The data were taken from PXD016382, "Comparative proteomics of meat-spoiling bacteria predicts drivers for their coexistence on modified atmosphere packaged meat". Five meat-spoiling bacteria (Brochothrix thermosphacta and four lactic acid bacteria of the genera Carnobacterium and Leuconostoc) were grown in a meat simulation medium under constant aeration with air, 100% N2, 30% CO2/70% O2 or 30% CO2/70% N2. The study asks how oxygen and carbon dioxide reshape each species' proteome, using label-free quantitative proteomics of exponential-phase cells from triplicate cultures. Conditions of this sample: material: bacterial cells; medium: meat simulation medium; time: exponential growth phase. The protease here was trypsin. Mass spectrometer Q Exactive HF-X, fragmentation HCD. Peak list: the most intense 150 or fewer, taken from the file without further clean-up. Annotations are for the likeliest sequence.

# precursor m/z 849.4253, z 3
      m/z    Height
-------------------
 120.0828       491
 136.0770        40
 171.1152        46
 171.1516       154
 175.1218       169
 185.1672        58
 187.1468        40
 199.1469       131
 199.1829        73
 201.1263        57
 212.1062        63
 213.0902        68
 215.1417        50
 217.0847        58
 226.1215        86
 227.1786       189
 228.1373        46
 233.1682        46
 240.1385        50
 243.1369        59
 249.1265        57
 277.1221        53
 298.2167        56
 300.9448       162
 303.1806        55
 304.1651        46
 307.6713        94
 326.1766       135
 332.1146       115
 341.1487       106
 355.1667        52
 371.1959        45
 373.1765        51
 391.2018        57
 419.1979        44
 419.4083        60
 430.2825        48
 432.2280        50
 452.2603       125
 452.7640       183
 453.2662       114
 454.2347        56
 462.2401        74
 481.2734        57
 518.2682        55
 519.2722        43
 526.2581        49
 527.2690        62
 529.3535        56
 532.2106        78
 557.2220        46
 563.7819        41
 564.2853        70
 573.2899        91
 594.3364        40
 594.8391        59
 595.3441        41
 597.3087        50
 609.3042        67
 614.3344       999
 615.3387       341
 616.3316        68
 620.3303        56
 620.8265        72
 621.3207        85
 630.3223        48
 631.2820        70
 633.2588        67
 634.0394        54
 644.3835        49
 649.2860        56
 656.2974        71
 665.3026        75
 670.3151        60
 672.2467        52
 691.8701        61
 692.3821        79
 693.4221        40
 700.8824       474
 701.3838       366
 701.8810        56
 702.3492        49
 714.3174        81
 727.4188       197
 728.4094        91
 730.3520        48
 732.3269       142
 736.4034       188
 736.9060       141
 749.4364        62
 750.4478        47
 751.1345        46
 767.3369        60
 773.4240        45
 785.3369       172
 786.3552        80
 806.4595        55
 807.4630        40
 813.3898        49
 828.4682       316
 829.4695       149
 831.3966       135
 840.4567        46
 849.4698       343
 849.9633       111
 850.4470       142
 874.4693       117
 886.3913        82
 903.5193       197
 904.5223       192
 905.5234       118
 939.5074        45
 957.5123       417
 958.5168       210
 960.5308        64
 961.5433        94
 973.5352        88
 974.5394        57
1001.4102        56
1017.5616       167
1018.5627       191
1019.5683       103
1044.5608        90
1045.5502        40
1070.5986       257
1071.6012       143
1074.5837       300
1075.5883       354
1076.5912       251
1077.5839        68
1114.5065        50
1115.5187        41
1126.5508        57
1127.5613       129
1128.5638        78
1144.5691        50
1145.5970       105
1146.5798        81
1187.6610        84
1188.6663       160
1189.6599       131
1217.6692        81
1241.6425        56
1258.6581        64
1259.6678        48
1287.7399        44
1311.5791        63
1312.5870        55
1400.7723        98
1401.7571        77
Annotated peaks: y5 at 614.3344 | imm. F at 120.0828 | y8 at 957.5123 | y5 isotope at 615.3387 | y7 at 828.4682 | y9 at 1070.5986 | y8 isotope at 958.5168 | y6 at 727.4188 | b7 at 785.3369 | y1 at 175.1218 | y7 isotope at 829.4695 | y9 isotope at 1071.6012 | b3 at 332.1146 | internal DPQ at 341.1487 | y5^2+ at 307.6713 | b8 at 886.3913 | y10 at 1217.6692 | b12-H2O at 1311.5791 | internal PQDLTD at 670.3151 | b7-H2O at 767.3369 | b2 at 217.0847 | b9 at 1001.4102 | internal PQDL at 454.2347 | b12-H2O isotope at 1312.5870 | y5-NH3 at 597.3087 | b10 at 1114.5065 | y2 at 304.1651 | b5 at 557.2220 | y13^2+ at 773.4240 | y8-H2O at 939.5074 | b10 isotope at 1115.5187
Top hit: TDDPQDLTDLNTFIETLPNVER, probability 0.99
Mods: none; Matched intensity: 31%; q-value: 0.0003; Protein match: Pyruvate formate-lyase-activating enzyme (pflA, A0A1D2L398); Position in protein: 181-202; Taxon: Brochothrix thermosphacta